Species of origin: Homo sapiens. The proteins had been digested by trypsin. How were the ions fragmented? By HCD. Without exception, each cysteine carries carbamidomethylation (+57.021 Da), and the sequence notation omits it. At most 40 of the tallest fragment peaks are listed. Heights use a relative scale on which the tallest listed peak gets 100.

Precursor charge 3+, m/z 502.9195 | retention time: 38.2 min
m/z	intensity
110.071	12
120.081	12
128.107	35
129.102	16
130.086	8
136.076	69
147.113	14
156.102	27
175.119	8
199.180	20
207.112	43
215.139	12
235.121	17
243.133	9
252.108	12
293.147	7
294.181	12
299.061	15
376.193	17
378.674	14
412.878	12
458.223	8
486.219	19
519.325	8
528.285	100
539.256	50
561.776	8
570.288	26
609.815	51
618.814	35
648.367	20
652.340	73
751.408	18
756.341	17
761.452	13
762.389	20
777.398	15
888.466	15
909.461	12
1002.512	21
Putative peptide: [Acetyl]-LDPHNHVLYSNR
Confidence: 99%
Theoretical neutral mass: 1505.7375 Da | Error: -0.6 ppm | Share of listed intensity explained: 56% | Protein's organism: Homo sapiens | Neutral mass: 1505.737 Da | Stretches of unproven order: S10-N11
Fragment assignments: H immonium 110.07 | a1 128.11 | Y immonium 136.08 | b1 156.10 | y1 175.12 | int. PH 235.12 | a2 243.13 | int. HN 252.11 | y3 376.19 | b6²⁺ 378.67 | y10³⁺ 412.88 | int. PHNH 486.22 | y4 539.26 | y9-NH3²⁺ 561.78 | y9²⁺ 570.29 | y10²⁺ 618.81 | y5 652.34 | y6 751.41 | b6 756.34 | y7 888.47 | y8 1002.51